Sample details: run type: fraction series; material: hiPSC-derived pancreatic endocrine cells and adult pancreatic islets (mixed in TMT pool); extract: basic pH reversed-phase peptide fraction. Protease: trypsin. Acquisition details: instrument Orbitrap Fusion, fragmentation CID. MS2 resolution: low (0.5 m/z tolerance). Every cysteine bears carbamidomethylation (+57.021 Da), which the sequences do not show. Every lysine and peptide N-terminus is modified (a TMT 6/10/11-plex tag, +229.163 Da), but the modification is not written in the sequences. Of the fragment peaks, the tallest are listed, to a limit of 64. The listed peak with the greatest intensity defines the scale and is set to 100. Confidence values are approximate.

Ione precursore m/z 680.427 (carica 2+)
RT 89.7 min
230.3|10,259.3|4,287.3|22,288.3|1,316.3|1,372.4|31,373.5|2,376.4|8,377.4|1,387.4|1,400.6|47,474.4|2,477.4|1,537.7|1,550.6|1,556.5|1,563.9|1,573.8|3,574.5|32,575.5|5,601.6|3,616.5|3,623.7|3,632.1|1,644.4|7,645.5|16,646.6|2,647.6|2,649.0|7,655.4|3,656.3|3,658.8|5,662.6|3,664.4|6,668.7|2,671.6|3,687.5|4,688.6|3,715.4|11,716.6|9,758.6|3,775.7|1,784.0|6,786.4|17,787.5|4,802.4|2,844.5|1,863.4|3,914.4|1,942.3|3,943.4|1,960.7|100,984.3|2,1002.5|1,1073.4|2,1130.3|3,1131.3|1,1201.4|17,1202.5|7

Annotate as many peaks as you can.
259.3 is a1, 287.3 is b1, 372.4 is a2, 376.4 is y1, 377.4 is y1 iso1, 400.6 is b2, 574.5 is y3, 575.5 is y3 iso1, 616.5 is a4, 644.4 is b4, 645.5 is y4, 646.6 is y4 iso1, 671.6 is parent-H2O^2, 687.5 is a5, 715.4 is b5, 758.6 is a6, 786.4 is b6, 787.5 is b6 iso1, 960.7 is y7

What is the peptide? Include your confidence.
GIPFAAPTK (0.99)

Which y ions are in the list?
y1, y3, y4 and y7.

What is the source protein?
Bile salt-activated lipase (CEL, P19835), residues 52 to 60.

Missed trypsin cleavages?
Zero missed sites.

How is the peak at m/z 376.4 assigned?
m/z 376.4 = y1; the last residue (K), charge 1+.